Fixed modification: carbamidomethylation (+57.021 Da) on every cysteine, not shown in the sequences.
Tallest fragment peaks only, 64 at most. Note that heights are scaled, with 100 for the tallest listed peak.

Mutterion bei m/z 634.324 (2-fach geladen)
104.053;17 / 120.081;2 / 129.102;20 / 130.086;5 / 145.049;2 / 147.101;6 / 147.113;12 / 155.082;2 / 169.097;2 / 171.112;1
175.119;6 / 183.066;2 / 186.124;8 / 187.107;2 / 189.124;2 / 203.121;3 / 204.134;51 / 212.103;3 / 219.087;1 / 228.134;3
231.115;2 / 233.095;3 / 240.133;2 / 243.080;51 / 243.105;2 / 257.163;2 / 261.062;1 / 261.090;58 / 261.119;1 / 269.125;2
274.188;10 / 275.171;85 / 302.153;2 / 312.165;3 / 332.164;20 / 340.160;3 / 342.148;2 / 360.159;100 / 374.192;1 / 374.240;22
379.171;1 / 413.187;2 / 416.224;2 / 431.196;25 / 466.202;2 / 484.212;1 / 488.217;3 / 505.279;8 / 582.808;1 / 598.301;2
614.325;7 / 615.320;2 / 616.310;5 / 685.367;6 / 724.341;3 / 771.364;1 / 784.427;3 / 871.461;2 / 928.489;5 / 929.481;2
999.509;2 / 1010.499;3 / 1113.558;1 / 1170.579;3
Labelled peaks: [(175.119, "y(1) +R"), (416.224, "y(4) +PSG"), (614.325, "y(6) +PT"), (685.367, "y(7) +A"), (784.427, "y(8) +V"), (871.461, "y(9) +S"), (928.489, "y(10) +G"), (999.509, "y(11) +A"), (1113.558, "y(13) +GG"), (1170.579, "y(14) +G"), (155.082, "b(2) +PG"), (212.103, "b(3) +G"), (269.125, "b(4) +G"), (340.160, "b(5) +A"), (484.212, "b(7) +GS"), (379.171, "b(6)-H2O"), (466.202, "b(7)-H2O"), (312.165, "a(5)")]
Call: PGGGAGSVAPTPSGR (strong)
Elemental formula: C52H86N18O19; Monoisotopic mass: 1266.6317 Da; Backbone bonds with an ion: 11 of 14; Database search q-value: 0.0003; From protein: Flagellar associated protein (CHLRE_06g285900v5, A0A2K3DQ36); Protein's organism: Chlamydomonas reinhardtii; Residues whose order the peaks leave open: P10-T11, P12-G14

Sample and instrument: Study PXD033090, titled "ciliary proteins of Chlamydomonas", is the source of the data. The sample material stems from Chlamydomonas reinhardtii. The sample: strain: 21gr (CC-1690, mt+); genotype: wild type; material: cilia. Proteolysis: trypsin. The instrument in this experiment was Q Exactive HF; ions were fragmented by HCD.